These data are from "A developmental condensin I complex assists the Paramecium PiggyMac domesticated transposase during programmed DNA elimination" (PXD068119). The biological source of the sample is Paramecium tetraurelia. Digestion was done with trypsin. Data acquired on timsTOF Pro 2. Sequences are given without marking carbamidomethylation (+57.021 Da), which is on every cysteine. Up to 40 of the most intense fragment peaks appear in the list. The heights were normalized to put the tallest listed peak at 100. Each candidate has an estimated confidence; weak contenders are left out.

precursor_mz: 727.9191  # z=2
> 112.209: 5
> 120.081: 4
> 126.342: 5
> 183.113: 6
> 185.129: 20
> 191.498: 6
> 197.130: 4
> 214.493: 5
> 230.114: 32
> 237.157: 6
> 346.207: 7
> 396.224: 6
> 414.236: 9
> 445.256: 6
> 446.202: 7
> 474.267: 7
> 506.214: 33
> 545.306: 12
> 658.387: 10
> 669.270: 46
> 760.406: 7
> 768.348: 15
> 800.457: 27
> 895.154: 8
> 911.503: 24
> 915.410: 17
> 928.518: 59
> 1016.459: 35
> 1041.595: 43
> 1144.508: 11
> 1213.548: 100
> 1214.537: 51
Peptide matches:
1. LATQIQAALAQQAK	99%
PTMs: none
Molecular formula: C63H111N19O20
Calculated mass: 1453.8253 Da
Error: -1.1 ppm
Bonds covered: 8 of 13
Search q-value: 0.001
Precursor neutral mass: 1453.824 Da
Stretches of unproven order: L1-A2, T3-Q4, Q12-K14
Fragment assignments: {"185.129": "b(2)+", "346.207": "y(3)+", "396.224": "b(4)-H2O+", "414.236": "b(4)+", "474.267": "y(4)+", "545.306": "y(5)+", "658.387": "y(6)+", "800.457": "y(8)+", "911.503": "y(9)-NH3+", "928.518": "y(9)+", "1041.595": "y(10)+"}